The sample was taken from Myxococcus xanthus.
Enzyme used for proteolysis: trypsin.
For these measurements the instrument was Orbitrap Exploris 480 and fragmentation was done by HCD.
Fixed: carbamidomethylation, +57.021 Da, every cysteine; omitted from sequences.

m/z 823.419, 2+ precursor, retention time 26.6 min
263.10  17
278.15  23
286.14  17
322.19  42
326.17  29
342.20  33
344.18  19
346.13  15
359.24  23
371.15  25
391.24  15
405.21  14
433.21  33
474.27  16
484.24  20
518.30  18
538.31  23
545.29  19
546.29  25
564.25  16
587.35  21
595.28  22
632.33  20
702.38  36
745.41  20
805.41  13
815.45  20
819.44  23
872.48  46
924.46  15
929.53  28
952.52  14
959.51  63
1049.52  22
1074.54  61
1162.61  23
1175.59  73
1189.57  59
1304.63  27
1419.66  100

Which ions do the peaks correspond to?
359.24 = y3 +ALR, 474.27 = y4 +D, 587.35 = y5 +I, 702.38 = y6 +D, 872.48 = y8 +GL, 959.51 = y9 +S, 1074.54 = y10 +D, 1175.59 = y11 +T, 1304.63 = y12 +E, 1419.66 = y13 +D, 342.20 = b3 +ILD, 286.14 = GLD internal, 346.13 = DET internal

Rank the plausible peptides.
ILDETDSGLDIDALR
Posterior probability: 99%

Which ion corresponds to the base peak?
The peak at m/z 1419.66 is the ion y13, which here means the last 13 residues (DETDSGLDIDALR), charge 1+.

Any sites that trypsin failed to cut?
No site was missed.